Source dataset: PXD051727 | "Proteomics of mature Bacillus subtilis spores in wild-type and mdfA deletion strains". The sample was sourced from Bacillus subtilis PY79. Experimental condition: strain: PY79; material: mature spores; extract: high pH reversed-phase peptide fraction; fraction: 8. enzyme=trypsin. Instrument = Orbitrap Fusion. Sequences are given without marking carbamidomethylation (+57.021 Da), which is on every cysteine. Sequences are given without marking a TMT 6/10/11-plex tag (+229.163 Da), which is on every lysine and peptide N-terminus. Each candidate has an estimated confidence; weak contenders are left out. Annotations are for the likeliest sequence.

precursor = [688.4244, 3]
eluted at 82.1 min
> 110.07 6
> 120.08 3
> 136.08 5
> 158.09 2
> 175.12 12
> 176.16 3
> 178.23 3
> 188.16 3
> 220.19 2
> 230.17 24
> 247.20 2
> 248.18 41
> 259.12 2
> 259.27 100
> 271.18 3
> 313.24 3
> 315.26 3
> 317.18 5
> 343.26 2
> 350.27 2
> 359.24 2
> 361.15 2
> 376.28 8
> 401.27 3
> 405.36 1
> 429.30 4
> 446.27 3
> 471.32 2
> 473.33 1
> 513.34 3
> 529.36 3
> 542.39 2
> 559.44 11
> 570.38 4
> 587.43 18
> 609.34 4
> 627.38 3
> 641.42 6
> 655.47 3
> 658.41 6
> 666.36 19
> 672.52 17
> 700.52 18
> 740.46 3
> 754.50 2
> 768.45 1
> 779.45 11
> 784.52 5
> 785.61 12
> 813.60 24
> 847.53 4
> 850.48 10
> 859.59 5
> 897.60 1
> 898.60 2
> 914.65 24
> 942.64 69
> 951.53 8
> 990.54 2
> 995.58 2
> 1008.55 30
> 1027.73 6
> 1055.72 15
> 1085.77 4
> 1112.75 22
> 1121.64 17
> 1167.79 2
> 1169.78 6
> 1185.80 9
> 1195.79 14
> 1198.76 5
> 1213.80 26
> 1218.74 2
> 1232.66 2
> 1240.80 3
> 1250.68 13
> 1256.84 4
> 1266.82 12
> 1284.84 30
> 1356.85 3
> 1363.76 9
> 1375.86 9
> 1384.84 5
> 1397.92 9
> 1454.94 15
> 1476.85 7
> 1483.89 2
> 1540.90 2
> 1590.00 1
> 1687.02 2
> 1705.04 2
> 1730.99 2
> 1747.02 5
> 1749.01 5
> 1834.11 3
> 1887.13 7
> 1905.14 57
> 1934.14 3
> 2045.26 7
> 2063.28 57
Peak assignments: 175.12 [y1 +R], 359.24 [y3 +AI], 446.27 [y4 +S], 609.34 [y5 +Y], 666.36 [y6 +G], 779.45 [y7 +I], 850.48 [y8 +A], 951.53 [y9 +T], 1008.55 [y10 +G], 1121.64 [y11 +I], 1250.68 [y12 +E], 1363.76 [y13 +L], 1476.85 [y14 +I], 587.43 [b1 +K], 700.52 [b2 +I], 813.60 [b3 +L], 942.64 [b4 +E], 1055.72 [b5 +I], 1112.75 [b6 +G], 1213.80 [b7 +T], 1284.84 [b8 +A], 1397.92 [b9 +I], 1454.94 [b10 +G], 1705.04 [b12 +YS], 158.09 [y1-NH3], 271.18 [y2-NH3], 990.54 [y10-H2O], 1232.66 [y12-H2O], 1195.79 [b7-H2O], 1266.82 [b8-H2O], 1687.02 [b12-H2O], 559.44 [a1], 672.52 [a2], 785.61 [a3], 914.65 [a4], 1027.73 [a5], 1185.80 [a7], 1256.84 [a8], 2063.28 [prec], 136.08 [Y immonium], 230.17 [intact tag]
Ranked matches: {"KILEIGTAIGYSAIR": "firm, 99%"}
Formula: C89[13C]8H165N21[15N]2O25
Theoretical neutral mass: 2062.2556 Da
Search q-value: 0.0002
Precursor neutral mass: 2062.251 Da
Order not fixed by the main ion series: A13-I14